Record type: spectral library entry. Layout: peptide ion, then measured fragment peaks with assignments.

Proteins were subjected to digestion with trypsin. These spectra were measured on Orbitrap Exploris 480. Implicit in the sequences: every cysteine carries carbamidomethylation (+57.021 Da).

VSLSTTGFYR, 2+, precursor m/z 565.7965
111.091, 1.7
112.087, 1.3 immonium R-17
114.091, 1.3
120.080, 1.6 immonium F
129.102, 1.8
136.075, 2.4 immonium Y
141.102, 2.3
155.117, 1.3
158.092, 1.8 y1-17
159.112, 27.1 a2
169.097, 7.2 b2-18
171.076, 1.8
173.128, 22.4 internal-SL-28
175.119, 10.2 y1
178.053, 7.8
183.112, 1.3 internal-SL-18
187.107, 29.5 b2
201.123, 13.1 internal-SL
226.241, 2.3
226.271, 1.1
266.149, 1.1
270.144, 4.3 internal-SLS-18
272.125, 1.3
282.180, 13.7 b3-18
284.159, 1.5
288.156, 4.9 internal-SLS
300.191, 1.2 b3
306.145, 1.5 internal-TGF
321.155, 6.5 y2-17
338.181, 3.0 y2
353.180, 1.1
354.677, 1.6
363.680, 2.6 y6-18(2+)
369.212, 1.7 b4-18
371.191, 1.2
387.221, 1.2 b4
398.192, 4.8
468.221, 1.5 y3-17
485.248, 3.2 y3
507.252, 1.3 y9-18(2+)
525.241, 1.7 y4-17
542.271, 20.8 y4
625.311, 1.3 y5-18
626.296, 2.3 y5-17
643.318, 27.1 y5
700.341, 1.8
708.343, 1.1
726.361, 2.3 y6-18
727.348, 1.5
744.366, 40.1 y6
787.367, 2.0
795.376, 12.6
813.387, 5.1 y7-18
831.398, 100.0 y7
841.376, 1.6
900.458, 1.7
908.462, 2.4
926.463, 2.3 y8-18
944.482, 43.7 y8
995.491, 2.1
1013.503, 5.0 y9-18
1031.513, 45.4 y9
1033.506, 1.3
1041.503, 1.8
Probability: 0.99

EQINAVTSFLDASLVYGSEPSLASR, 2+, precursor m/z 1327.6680
129.066, 5.0
175.119, 11.6 y1
186.088, 7.5 internal-NA
228.134, 13.5 internal-IN
240.098, 21.3 b2-18
258.108, 38.8 b2
262.151, 14.0 y2
285.155, 11.9 internal-NAV
299.172, 16.6 internal-INA
325.187, 7.3
333.188, 15.6 y3
339.167, 5.4
353.175, 10.0
371.193, 9.0 b3
386.203, 7.0 internal-NAVT
398.242, 5.7 internal-INAV
410.202, 8.2
422.202, 5.2
443.187, 7.2
446.273, 4.9 y4
467.225, 13.8 b4-18
468.218, 5.8
485.237, 5.7 b4
509.275, 5.3
511.251, 5.1
528.278, 5.0 a5
538.262, 56.3 b5-18
539.257, 21.2
542.256, 7.3
556.272, 38.8 b5
592.311, 5.7
610.321, 10.2
613.335, 4.9 y6-17
627.349, 5.9 a6
630.357, 84.2 y6
637.331, 14.7 b6-18
638.319, 10.8 b6-17
655.340, 20.9 b6
721.354, 5.1
738.379, 10.3 b7-18
739.367, 8.0 b7-17
756.387, 6.2 b7
759.399, 18.0 y7
772.362, 5.3
825.409, 5.8 b8-18
846.433, 17.2 y8
903.453, 74.6 y9
954.465, 5.4
955.460, 5.7
972.485, 7.5 b9-18
990.485, 5.4 b9
1066.517, 100.0 y10
1165.584, 54.5 y11
1278.670, 27.2 y12
1365.701, 37.7 y13
1436.740, 41.2 y14
1551.765, 44.0 y15
1664.855, 36.5 y16
1666.804, 9.1
1811.927, 20.6 y17
1898.946, 21.2 y18
1999.991, 34.8 y19
2099.157, 8.4
2100.058, 11.6
Probability: 0.99